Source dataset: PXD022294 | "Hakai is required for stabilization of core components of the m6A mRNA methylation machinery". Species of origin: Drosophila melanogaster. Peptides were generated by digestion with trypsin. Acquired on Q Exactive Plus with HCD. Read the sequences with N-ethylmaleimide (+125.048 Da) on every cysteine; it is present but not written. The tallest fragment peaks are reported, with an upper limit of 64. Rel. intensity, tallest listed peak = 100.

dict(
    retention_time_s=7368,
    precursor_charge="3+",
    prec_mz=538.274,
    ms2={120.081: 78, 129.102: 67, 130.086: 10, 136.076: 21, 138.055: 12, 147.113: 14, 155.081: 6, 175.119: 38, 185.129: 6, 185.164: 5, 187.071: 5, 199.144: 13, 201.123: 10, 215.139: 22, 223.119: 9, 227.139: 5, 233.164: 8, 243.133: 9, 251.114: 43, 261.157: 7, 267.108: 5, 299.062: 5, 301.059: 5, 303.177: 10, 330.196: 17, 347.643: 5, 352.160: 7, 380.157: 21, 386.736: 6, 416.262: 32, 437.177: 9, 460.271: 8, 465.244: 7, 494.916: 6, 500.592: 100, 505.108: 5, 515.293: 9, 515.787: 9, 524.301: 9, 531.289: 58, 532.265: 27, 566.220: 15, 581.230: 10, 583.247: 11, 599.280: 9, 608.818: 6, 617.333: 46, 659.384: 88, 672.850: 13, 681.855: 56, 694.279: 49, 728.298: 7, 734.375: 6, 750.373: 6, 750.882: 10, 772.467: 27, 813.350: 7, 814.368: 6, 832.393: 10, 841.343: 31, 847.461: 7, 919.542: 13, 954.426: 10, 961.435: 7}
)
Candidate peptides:
  (ac)-AHEGEQFIKDIQR, 0.99
Elemental formula: C70H109N21O23; Share of listed intensity explained: 73%; Organism: Drosophila melanogaster; Neutral mass: 1611.800 Da; Order taken from the database: none
Annotation: 120.081 imm. F; 175.119 y1; 187.071 int. EG; 223.119 a2; 251.114 b2; 267.108 int. HE; 303.177 y2; 330.196 y5^2+; 347.643 b6^2+; 352.160 a3; 380.157 b3; 386.736 y6^2+; 416.262 y3; 437.177 b4; 460.271 y7^2+; 500.592 y12^3+; 515.293 y8-H2O^2+; 515.787 y8-NH3^2+; 524.301 y8^2+; 531.289 y4; 532.265 precursor-H2O^3+; 566.220 b5; 599.280 b10^2+; 608.818 y10-NH3^2+; 617.333 y10^2+; 659.384 y5; 672.850 y11-H2O^2+; 681.855 y11^2+; 694.279 b6; 772.467 y6; 813.350 a7; 841.343 b7; 919.542 y7; 954.426 b8